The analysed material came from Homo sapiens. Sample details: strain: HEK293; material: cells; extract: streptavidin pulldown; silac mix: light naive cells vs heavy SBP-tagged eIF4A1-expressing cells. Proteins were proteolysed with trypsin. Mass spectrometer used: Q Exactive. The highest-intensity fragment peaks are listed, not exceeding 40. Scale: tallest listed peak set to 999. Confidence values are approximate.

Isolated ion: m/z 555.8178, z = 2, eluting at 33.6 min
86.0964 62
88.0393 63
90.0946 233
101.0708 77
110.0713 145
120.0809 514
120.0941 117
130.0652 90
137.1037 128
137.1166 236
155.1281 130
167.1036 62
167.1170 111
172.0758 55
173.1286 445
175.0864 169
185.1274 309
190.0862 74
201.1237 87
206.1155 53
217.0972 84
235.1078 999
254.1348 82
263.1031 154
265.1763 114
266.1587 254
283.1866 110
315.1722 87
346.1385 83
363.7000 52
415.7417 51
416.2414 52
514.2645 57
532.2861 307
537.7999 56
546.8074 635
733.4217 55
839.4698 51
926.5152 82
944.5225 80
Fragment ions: {"86.0964": "imm L/I", "167.1170": "y1-H2O", "185.1274": "y1", "315.1722": "b7++", "363.7000": "b8++", "415.7417": "y8++", "416.2414": "y8++ isotope", "532.2861": "b6", "546.8074": "prec-H2O++", "733.4217": "y7", "839.4698": "b9", "926.5152": "b10", "944.5225": "y10"}
Ranking:
  R[Label:13C(6)15N(4)]GGPPGPPISR[Label:13C(6)15N(4)] | 99%
PTMs: a heavy SILAC label on R1 and a heavy SILAC label on R11
Chemical formula: C35[13C]12H79N9[15N]8O13
Precursor error: +0.2 ppm
Matched intensity: 29%
Bond coverage: 8 of 10
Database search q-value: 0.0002
Protein: Eukaryotic translation initiation factor 4 gamma 1 (EIF4G1, Q04637)
Residues: 1032-1042
Organism: Homo sapiens
Observed mass: 1109.621 Da